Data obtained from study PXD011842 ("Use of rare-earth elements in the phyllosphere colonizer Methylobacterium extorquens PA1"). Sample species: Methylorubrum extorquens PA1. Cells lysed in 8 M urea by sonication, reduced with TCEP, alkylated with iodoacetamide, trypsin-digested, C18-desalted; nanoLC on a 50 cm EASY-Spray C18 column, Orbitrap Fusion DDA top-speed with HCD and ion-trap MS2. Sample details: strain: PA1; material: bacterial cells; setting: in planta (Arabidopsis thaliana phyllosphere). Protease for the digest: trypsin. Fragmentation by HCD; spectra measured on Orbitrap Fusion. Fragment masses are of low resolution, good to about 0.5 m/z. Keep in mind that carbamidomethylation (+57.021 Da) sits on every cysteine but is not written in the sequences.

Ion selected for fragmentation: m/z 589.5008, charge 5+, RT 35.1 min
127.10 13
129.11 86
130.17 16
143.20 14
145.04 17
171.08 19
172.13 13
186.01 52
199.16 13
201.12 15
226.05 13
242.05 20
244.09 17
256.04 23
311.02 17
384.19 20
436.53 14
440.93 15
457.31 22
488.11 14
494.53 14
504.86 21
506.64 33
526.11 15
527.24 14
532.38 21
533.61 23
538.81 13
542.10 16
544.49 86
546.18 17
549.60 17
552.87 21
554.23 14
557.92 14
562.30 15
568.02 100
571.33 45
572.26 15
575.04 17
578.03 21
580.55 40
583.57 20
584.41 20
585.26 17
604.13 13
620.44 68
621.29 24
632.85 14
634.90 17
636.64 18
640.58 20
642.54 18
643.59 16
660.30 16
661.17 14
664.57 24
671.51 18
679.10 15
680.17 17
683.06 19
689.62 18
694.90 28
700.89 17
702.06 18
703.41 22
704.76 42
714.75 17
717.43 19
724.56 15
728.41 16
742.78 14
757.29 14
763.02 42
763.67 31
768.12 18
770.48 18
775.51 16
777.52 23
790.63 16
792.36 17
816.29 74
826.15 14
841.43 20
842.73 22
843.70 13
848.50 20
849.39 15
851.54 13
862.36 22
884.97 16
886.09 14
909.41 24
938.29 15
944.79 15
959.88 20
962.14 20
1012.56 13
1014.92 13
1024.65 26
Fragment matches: y5 = 620.44; y14++ = 816.29; y14+++ = 544.49; y15++ = 851.54; y15+++ = 568.02; y17++ = 959.88; y21+++ = 763.02; b2 = 129.11; b3 = 186.01; b5-H2O = 384.19; y5 isotope = 621.29
Peptide candidates: {"GAGSEAGKPAAETDAPQHRPAPNIPQFTK": 0.99}
Chemical formula: C127H199N39O42
Matched intensity: 26%
Bond coverage: 7 of 28
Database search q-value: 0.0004
Source protein: Pyruvate dehydrogenase E1 component subunit alpha (pdhA, B7KRB6)
Species: Methylorubrum extorquens
Precursor neutral mass: 2942.468 Da
Order not shown by the fragments: G1-A2, S4-K8, P9-E12, T13-D14, P16-I24, P25-K29